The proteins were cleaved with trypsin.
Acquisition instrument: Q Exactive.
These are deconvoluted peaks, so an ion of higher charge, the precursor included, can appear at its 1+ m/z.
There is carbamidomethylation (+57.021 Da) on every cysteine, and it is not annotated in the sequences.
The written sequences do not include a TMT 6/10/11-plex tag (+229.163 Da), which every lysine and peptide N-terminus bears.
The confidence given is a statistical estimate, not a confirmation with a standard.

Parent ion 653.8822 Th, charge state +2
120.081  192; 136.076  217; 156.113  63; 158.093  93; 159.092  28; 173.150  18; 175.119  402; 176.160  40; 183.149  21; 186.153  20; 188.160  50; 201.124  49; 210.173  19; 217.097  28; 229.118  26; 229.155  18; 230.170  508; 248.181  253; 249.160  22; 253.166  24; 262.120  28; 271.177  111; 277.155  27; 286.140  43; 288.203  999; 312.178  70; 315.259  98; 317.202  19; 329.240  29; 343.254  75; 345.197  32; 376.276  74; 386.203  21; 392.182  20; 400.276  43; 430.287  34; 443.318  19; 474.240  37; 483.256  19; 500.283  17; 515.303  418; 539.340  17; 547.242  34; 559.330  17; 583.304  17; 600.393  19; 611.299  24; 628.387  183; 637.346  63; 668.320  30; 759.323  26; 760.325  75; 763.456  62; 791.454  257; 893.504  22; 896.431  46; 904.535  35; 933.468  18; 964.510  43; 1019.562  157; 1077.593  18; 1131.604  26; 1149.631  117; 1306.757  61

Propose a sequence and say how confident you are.
* IGDLYIDLR (confidence 99%)

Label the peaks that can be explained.
136.076 [Y immonium], 158.093 [y1-NH3], 175.119 [y1], 201.124 [DL-CO internal], 229.118 [DL internal], 230.170 [tag ion], 249.160 [LY-CO internal], 271.177 [y2-NH3], 277.155 [LY internal], 286.140 [GDL internal], 288.203 [y2], 315.259 [a1], 343.254 [b1], 386.203 [y3-NH3], 392.182 [DLY internal], 400.276 [b2], 515.303 [b3], 600.393 [a4], 628.387 [b4], 763.456 [a5], 791.454 [b5], 904.535 [b6], 964.510 [y8], 1019.562 [b7], 1306.757 [precursor]

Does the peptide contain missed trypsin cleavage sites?
Zero.

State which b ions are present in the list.
b1, b2, b3, b4, b5, b6 and b7.

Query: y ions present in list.
y1, y2 and y8.